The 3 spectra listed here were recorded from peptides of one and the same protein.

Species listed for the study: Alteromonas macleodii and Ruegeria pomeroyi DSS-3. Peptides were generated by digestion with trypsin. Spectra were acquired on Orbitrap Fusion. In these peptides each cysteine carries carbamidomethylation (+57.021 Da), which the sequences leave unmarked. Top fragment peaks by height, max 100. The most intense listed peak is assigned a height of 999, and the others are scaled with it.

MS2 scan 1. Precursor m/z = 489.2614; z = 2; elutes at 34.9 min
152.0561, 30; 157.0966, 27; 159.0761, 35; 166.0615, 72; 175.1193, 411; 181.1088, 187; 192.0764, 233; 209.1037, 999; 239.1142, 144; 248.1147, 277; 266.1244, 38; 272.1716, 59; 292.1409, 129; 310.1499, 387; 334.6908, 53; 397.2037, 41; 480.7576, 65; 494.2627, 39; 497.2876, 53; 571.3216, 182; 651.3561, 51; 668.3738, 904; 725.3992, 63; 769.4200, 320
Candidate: AHTPPLADR
Match probability: 99%
Annotation: y1 = 175.1193 | a2 = 181.1088 | b2 = 209.1037 | HT internal = 239.1142 | b3-H2O = 292.1409 | b3 = 310.1499 | y6(2+) = 334.6908 | PPLAD internal = 494.2627 | y5 = 571.3216 | y6 = 668.3738 | y7 = 769.4200

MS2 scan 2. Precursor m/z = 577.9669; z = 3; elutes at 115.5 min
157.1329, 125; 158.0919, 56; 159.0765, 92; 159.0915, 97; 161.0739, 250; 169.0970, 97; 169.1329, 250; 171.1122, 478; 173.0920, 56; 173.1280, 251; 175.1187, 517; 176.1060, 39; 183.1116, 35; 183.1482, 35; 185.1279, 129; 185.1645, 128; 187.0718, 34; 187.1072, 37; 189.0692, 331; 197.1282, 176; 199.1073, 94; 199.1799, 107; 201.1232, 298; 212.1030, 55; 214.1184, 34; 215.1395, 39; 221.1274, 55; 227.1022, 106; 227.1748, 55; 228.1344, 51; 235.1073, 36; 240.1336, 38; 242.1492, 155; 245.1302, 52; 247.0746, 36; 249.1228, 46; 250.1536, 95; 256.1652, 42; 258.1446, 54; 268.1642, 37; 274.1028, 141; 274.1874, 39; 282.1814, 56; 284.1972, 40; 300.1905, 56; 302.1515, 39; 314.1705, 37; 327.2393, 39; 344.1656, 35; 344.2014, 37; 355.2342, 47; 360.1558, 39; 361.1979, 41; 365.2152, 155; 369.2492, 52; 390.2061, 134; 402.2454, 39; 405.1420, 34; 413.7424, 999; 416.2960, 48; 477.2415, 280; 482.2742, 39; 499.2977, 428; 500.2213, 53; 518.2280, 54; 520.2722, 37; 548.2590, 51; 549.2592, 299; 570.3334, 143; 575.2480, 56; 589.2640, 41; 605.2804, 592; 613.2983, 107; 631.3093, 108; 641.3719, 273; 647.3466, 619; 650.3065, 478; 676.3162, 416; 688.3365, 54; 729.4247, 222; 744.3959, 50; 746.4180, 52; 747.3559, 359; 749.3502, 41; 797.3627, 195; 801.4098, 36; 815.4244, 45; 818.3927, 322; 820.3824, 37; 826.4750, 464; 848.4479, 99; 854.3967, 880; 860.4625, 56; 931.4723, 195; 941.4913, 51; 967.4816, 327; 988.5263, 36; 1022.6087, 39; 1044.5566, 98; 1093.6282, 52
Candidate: AVSADMILLAAAGNCVR
Match probability: 99%
Annotation: y1-NH3 = 158.0919 | b2 = 171.1122 | y1 = 175.1187 | AAA internal = 214.1184 | b3-H2O = 240.1336 | LAA internal = 256.1652 | b3 = 258.1446 | SAD internal = 274.1028 | y2 = 274.1874 | DMI internal = 360.1558 | LLAA internal = 369.2492 | SADM internal = 405.1420 | y4 = 548.2590 | b6 = 575.2480 | y5 = 605.2804 | y6 = 676.3162 | b7 = 688.3365 | y7 = 747.3559 | b8 = 801.4098 | y8 = 818.3927 | y9 = 931.4723 | y10 = 1044.5566

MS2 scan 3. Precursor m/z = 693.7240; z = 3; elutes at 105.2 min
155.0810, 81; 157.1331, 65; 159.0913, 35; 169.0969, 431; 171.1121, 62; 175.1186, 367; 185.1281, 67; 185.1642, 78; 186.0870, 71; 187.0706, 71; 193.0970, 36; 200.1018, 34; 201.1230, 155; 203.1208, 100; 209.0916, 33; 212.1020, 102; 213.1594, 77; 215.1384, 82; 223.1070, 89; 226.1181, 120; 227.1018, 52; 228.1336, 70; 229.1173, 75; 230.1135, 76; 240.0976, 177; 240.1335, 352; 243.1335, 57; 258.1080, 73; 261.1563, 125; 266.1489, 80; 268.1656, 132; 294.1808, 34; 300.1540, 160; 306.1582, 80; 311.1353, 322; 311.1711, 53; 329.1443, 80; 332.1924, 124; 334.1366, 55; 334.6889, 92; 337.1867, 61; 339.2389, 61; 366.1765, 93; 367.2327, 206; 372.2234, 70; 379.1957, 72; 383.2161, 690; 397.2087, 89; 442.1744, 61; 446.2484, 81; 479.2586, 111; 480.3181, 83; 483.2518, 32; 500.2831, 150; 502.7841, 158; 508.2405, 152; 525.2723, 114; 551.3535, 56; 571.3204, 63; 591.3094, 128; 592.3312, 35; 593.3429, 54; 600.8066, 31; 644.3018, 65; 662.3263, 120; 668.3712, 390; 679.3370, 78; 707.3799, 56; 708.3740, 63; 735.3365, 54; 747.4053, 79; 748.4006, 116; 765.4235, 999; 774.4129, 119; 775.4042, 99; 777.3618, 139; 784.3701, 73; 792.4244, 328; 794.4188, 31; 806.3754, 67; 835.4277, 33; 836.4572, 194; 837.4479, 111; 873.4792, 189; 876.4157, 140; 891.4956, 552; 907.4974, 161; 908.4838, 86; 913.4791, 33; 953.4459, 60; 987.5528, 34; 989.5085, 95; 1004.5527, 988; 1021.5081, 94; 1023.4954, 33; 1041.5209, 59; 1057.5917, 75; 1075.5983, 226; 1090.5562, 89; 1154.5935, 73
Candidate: QPLGEPGLVLAPAAPPAPLDR
Match probability: 99%
Annotation: PG internal = 155.0810 | LA-CO internal = 157.1331 | AP internal = 169.0969 | LG internal = 171.1121 | y1 = 175.1186 | LA internal = 185.1281 | LV-CO internal = 185.1642 | GE internal = 187.0706 | LD-CO internal = 201.1230 | b2-NH3 = 209.0916 | LV internal = 213.1594 | b2 = 226.1181 | EP internal = 227.1018 | LD internal = 229.1173 | APA internal = 240.1335 | APP internal = 266.1489 | PLG internal = 268.1656 | LGE internal = 300.1540 | APAA internal = 311.1711 | y6(2+) = 334.6889 | PAAP internal = 337.1867 | PGLV internal = 367.2327 | b4-NH3 = 379.1957 | y7(2+) = 383.2161 | PLGE internal = 397.2087 | PGLVL internal = 480.3181 | y4-NH3 = 483.2518 | y4 = 500.2831 | y10(2+) = 502.7841 | b5-NH3 = 508.2405 | b5 = 525.2723 | PGLVLA internal = 551.3535 | y5 = 571.3204 | PPAPLD internal = 591.3094 | y6 = 668.3712 | b7 = 679.3370 | y7-H2O = 747.4053 | y7-NH3 = 748.4006 | y7 = 765.4235 | b8-H2O = 774.4129 | b8-NH3 = 775.4042 | b8 = 792.4244 | y8 = 836.4572 | b9-H2O = 873.4792 | b9 = 891.4956 | y9 = 907.4974 | b10-NH3 = 987.5528 | y10 = 1004.5527 | b11-H2O = 1057.5917 | b11 = 1075.5983

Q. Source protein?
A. Serine protease, subtilase family (SPOA0205, Q5LL24, Ruegeria pomeroyi).

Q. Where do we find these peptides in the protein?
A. AHTPPLADR (129-137), AVSADMILLAAAGNCVR (284-300), QPLGEPGLVLAPAAPPAPLDR (507-527).

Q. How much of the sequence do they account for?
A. 47 of 921 residues covered (5%).